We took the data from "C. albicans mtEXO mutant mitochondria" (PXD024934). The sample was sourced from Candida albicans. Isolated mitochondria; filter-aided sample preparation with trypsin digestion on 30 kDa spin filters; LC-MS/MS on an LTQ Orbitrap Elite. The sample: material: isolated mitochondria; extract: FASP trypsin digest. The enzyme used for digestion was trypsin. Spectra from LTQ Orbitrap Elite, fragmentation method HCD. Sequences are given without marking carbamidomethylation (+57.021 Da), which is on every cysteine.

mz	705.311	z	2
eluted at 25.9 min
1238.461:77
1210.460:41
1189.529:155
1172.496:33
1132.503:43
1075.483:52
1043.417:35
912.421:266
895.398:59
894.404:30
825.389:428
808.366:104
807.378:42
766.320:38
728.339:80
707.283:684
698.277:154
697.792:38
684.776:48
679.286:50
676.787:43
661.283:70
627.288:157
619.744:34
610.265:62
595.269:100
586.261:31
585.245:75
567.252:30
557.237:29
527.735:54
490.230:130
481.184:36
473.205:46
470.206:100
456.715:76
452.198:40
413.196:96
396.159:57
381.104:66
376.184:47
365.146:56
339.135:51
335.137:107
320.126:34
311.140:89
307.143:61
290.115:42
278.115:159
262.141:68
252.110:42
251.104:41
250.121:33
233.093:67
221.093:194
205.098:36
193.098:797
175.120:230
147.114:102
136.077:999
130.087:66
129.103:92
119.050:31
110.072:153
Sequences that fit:
1. GYGGYSPTHNNDK | almost certain
Calculated monoisotopic mass: 1408.6008 Da | Intensity explained: 70% | Bonds covered: 11 of 12 | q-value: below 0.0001 | From protein: Peptidyl-prolyl cis-trans isomerase (CPR3, Q5ALM6) | Protein's organism: Candida albicans | Neutral mass: 1408.607 Da
Peak labels: 136.077 = imm Y, 193.098 = a2, 825.389 = y7, 912.421 = y8, 221.093 = b2, 278.115 = b3, 627.288 = y5, 1189.529 = y11, 110.072 = imm H, 490.230 = y4, 335.137 = b4, 808.366 = y7-NH3, 147.114 = y1, 595.269 = y11++, 413.196 = y7++, 129.103 = y1-H2O, 728.339 = y6, 456.715 = y8++, 262.141 = y2, 233.093 = YS-H2O internal, 130.087 = y1-NH3, 610.265 = y5-NH3, 307.143 = a4, 895.398 = y8-NH3, 365.146 = GGYS internal, 1075.483 = y9, 679.286 = PTHNND internal, 376.184 = y3, 473.205 = y4-NH3, 1132.503 = y10, 252.110 = HN internal, 807.378 = y7-H2O, 251.104 = YS internal, 481.184 = HNND internal, 250.121 = a3, 1172.496 = y11-NH3, 586.261 = y11-H2O++, 894.404 = y8-H2O